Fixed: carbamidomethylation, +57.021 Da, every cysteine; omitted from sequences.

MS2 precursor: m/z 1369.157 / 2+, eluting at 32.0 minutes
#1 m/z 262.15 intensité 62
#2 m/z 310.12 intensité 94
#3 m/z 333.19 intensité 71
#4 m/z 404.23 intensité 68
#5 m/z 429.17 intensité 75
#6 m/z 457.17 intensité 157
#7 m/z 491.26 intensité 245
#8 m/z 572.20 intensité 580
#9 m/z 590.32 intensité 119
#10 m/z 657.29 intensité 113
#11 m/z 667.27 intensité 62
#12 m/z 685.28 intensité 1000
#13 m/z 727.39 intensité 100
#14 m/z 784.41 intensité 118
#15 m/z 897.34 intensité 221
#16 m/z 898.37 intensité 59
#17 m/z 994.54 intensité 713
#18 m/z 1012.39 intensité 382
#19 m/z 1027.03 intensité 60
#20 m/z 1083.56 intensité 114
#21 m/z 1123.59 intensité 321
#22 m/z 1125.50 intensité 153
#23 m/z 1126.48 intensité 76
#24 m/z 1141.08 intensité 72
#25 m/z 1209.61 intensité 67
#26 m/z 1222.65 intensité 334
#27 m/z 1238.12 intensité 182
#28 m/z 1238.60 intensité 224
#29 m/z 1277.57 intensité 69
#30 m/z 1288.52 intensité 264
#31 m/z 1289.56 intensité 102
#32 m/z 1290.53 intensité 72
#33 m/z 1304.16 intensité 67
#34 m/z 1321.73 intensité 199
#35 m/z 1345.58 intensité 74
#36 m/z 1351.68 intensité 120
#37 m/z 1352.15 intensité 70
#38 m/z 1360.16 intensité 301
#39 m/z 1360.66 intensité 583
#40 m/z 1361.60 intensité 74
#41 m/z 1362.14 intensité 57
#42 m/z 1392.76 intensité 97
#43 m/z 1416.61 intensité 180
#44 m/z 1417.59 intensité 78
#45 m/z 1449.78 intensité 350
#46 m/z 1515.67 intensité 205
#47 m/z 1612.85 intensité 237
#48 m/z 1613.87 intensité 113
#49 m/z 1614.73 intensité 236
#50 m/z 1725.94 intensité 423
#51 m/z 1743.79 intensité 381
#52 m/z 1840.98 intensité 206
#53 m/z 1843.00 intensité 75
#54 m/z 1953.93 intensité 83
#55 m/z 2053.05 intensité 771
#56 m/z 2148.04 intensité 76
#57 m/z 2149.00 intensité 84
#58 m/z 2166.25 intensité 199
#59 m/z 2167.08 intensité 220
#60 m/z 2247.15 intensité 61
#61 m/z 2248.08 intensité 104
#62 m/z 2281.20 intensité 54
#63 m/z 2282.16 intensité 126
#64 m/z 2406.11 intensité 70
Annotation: y2 (262.15); int. GHD (310.12); y3 (333.19); y4 (404.23); a4 (429.17); b4 (457.17); y5 (491.26); b5 (572.20); y6 (590.32); a6 (657.29); b6-H2O (667.27); b6 (685.28); y7 (727.39); y8 (784.41); b8 (897.34); y10 (994.54); b9 (1012.39); y20²⁺ (1027.03); y21²⁺ (1083.56); y11 (1123.59); y22²⁺ (1141.08); y23²⁺ (1209.61); y12 (1222.65); y24²⁺ (1238.12); b24²⁺ (1238.60); b11 (1288.52); y13 (1321.73); b12 (1345.58); p-H2O²⁺ (1360.16); p-NH3²⁺ (1360.66); y14 (1392.76); b13 (1416.61); y15 (1449.78); b14 (1515.67); y16 (1612.85); b15 (1614.73); y17 (1725.94); b16 (1743.79); y18 (1840.98); b18 (1953.93); y20 (2053.05)
Proposed peptide: MMGHDLPDDLYGAVVEPLGHVSAASR 99%
Modified residues: none | Share of listed intensity explained: 82% | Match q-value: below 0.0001 | Protein: histidine kinase (MXAN_0612, Q1DEP3) | Position in protein: 182-207 | Organism: Myxococcus xanthus

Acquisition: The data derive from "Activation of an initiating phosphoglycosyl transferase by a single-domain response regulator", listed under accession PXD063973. The specimen is from Myxococcus xanthus DK 1622. Peptides were generated by digestion with trypsin. Data were collected with HCD fragmentation on Orbitrap Exploris 480.